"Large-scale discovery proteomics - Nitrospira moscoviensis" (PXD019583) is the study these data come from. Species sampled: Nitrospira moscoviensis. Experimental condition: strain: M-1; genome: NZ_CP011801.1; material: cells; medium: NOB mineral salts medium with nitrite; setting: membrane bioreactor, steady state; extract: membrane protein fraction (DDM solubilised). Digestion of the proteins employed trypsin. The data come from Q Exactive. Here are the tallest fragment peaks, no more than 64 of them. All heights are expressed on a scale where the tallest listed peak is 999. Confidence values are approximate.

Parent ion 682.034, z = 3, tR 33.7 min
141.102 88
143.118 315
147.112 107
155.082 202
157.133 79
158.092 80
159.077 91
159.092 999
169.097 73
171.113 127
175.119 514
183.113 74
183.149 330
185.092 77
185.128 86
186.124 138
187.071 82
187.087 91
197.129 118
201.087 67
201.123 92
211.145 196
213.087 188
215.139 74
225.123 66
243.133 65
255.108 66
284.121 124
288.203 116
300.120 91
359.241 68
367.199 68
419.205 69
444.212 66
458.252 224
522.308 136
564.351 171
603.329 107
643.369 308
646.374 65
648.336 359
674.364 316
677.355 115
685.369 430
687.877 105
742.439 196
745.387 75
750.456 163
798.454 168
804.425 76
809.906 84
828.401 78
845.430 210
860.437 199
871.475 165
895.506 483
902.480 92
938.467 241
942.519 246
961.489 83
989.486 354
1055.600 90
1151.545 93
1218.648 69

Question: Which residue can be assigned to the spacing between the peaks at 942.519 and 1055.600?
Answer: The distance between the peaks is 113.081, which fits the residue mass of leucine or isoleucine (L/I), 113.084.

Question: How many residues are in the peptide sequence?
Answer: It contains 17 residues.

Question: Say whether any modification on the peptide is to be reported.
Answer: The answer is no.

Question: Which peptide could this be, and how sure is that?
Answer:
1) RFDIAAWEIAEVGKPWR (prob. 99%)

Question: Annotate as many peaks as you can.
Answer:
159.092 → Imm-W
175.119 → y1
989.486 → b8
674.364 → b6
643.369 → y5
942.519 → y8
458.252 → y3
860.437 → b7
742.439 → y6
871.475 → y7
677.355 → y11-NH3 2+
603.329 → b5
1055.600 → y9
961.489 → a8
158.092 → y1-NH3
419.205 → b3

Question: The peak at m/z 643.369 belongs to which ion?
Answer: The signal at m/z 643.369 is annotated y5: the last 5 residues (GKPWR), charge 1+.

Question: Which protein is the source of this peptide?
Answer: Bifunctional protein PutA (putA, A0A0K2GCA8), residues 589 to 605.

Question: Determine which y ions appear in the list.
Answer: y1, y3, y5, y6, y7, y8 and y9.

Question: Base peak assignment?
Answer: m/z 159.092 is Imm-W: the immonium ion of tryptophan.